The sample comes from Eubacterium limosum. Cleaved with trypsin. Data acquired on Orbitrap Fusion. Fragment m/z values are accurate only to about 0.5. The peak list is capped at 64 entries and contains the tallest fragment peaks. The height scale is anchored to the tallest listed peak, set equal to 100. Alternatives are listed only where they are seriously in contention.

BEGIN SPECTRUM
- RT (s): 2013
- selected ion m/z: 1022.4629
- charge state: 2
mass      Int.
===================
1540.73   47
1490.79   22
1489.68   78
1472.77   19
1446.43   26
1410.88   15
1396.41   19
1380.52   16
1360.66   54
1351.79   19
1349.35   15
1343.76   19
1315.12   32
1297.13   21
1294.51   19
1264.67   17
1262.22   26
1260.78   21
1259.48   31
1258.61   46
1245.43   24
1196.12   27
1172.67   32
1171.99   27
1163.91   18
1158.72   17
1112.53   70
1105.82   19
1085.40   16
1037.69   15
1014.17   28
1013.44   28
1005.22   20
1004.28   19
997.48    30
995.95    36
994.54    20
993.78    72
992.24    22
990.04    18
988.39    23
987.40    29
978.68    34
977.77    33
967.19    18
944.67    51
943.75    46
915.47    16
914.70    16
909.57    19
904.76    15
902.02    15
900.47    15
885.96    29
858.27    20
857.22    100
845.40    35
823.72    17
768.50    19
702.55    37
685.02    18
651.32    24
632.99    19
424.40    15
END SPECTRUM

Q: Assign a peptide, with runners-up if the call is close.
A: ILNTLETFDNTMEMDEK [secure, 99%]

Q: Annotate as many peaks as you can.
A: {"424.40": "b4-18", "651.32": "y5", "768.50": "b7-17", "909.57": "y15^2+", "915.47": "b8-17", "997.48": "y8", "1013.44": "parent-18^2+", "1112.53": "y9", "1360.66": "y11", "1489.68": "y12", "1490.79": "y12 isotope"}

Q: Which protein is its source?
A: Quinolinate synthase (B2M23_13955, A0AAC9QVV3), residues 269 to 285.

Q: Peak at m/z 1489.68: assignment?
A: Assignment for m/z 1489.68: y12, i.e. the last 12 residues (ETFDNTMEMDEK), charge 1+.

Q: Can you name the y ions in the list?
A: y5, y8, y9, y11, y12 and y15.